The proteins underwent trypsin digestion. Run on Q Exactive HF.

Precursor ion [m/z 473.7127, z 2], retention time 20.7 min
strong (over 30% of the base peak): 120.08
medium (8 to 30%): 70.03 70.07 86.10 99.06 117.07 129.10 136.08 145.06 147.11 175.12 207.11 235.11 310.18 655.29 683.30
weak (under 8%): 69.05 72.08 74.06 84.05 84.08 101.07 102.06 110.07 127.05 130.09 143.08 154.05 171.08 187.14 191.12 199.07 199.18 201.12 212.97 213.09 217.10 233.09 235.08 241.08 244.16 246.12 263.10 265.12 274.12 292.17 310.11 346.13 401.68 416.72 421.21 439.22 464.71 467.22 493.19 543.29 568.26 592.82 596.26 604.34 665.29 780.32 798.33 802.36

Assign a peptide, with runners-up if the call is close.
GSFSEEYK (prob. 99%)

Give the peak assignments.
- 84.05: imm. E-H2O
- 84.08: imm. K-NH3
- 102.06: imm. E
- 117.07: a2
- 120.08: imm. F
- 127.05: b2-H2O
- 129.10: y1-H2O
- 130.09: y1-NH3
- 136.08: imm. Y
- 145.06: b2
- 147.11: y1
- 207.11: internal-SF-CO
- 217.10: internal-SF-H2O
- 235.11: internal-SF
- 274.12: b3-H2O
- 292.17: y2-H2O
- 310.18: y2
- 346.13: internal-SEE
- 401.68: y6^2+
- 421.21: y3-H2O
- 439.22: y3
- 464.71: p-H2O^2+
- 568.26: y4
- 655.29: y5
- 802.36: y6